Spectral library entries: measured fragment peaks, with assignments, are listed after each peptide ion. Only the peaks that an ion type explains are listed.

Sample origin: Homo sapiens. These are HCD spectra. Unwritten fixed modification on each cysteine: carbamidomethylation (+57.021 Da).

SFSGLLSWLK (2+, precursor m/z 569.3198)
    (120.0813) 145 (imm. F)
    (129.1027) 21 (y(1)-H2O)
    (130.0867) 27 (y(1)-NH3)
    (147.1132) 59 (y(1))
    (159.0919) 28 (imm. W)
    (207.1133) 999 (a(2))
    (235.1082) 212 (b(2))
    (240.1349) 19 (internal-SGL-H2O)
    (258.1454) 43 (internal-SGL)
    (260.1974) 62 (y(2))
    (274.1187) 42 (internal-SW)
    (304.1299) 16 (b(3)-H2O)
    (322.1408) 24 (b(3))
    (361.1513) 36 (b(4)-H2O)
    (369.1924) 30 (internal-LSW-H2O)
    (371.2301) 21 (internal-SGLL)
    (387.2027) 31 (internal-LSW)
    (443.2655) 15 (y(8)-H2O++)
    (446.2808) 74 (y(3))
    (464.2501) 14 (a(5))
    (474.2372) 21 (b(5)-H2O)
    (492.2465) 10 (b(5))
    (500.2865) 15 (internal-LLSW)
    (533.3095) 164 (y(4))
    (560.3152) 14 (prec-H2O++)
    (587.3227) 10 (b(6)-H2O)
    (646.3942) 165 (y(5))
    (759.4783) 45 (y(6))
    (816.4991) 136 (y(7))
    (885.5194) 26 (y(8)-H2O)
    (903.5319) 494 (y(8))
Confidence: 99%